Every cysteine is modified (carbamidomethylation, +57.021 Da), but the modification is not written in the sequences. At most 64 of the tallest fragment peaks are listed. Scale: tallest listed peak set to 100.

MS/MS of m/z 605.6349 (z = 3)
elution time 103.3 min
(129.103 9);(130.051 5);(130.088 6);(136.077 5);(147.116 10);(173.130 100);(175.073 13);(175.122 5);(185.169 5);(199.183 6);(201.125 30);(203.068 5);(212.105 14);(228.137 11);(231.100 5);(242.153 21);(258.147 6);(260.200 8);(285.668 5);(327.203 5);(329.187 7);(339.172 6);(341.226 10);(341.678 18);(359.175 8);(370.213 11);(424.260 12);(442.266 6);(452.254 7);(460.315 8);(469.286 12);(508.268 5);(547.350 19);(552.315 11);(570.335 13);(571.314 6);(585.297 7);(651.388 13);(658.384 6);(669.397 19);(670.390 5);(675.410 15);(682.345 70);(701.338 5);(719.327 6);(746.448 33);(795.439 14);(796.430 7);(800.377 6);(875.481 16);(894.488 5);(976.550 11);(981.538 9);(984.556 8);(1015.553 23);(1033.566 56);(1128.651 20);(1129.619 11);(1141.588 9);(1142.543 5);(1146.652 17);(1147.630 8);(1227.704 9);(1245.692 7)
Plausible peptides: {"DSPNFLCSVLPSHWR": "very high"}
Modifications: only the fixed ones; Calculated monoisotopic mass: 1813.8570 Da; Mass error: +14.2 ppm; Bond coverage: 8 of 14; Observed mass: 1813.883 Da; Order not shown by the fragments: D1-S2, P3-L6, S12-W14
Annotated peaks: 175.073 [a2], 175.122 [y1], 203.068 [b2], 341.678 [y5²⁺], 585.297 [y4], 682.345 [y5], 719.327 [b13-NH3²⁺], 795.439 [y6], 894.488 [y7], 981.538 [y8], 1141.588 [y9]

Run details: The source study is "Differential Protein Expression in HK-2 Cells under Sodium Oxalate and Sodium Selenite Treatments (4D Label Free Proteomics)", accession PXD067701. The sample originates from Homo sapiens. Conditions of this sample: strain: HK-2; material: cells. For digestion, trypsin was used. MS/MS on Q Exactive, fragmentation by HCD.